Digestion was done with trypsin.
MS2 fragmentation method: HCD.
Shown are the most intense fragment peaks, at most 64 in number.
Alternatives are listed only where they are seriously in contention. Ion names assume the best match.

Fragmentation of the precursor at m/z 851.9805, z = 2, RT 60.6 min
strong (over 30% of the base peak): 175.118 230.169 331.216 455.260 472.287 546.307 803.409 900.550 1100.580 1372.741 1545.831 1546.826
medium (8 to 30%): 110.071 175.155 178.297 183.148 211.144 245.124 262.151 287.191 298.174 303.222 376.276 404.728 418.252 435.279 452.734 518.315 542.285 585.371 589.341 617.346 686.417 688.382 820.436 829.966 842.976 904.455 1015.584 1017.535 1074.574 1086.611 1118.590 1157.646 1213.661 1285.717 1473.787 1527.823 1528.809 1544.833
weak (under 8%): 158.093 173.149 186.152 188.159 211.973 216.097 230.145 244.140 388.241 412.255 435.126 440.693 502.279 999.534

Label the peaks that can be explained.
y1-NH3 at 158.093, y1 at 175.118, IP-CO internal at 183.148, IP internal at 211.144, SQ internal at 216.097, cleaved tag at 230.169, y2-H2O at 244.140, y2-NH3 at 245.124, y2 at 262.151, PLS internal at 298.174, a1 at 303.222, b1 at 331.216, b2 at 418.252, y4-NH3 at 455.260, y4 at 472.287, a3 at 518.315, b3 at 546.307, y5 at 585.371, b4 at 617.346, y6 at 686.417, b5 at 688.382, b6 at 803.409, p-H2O++ at 842.976, y8 at 900.550, b7 at 904.455, b8-H2O at 999.534, y9 at 1015.584, b8 at 1017.535, y10 at 1086.611, b9-H2O at 1100.580, b9 at 1118.590, y11 at 1157.646, b10-H2O at 1213.661, y12 at 1285.717, y13 at 1372.741

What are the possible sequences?
[TMT6plex]-TSQAADTLTIPLSR, 0.99

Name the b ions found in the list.
b1, b2, b3, b4, b5, b6, b7, b8 and b9.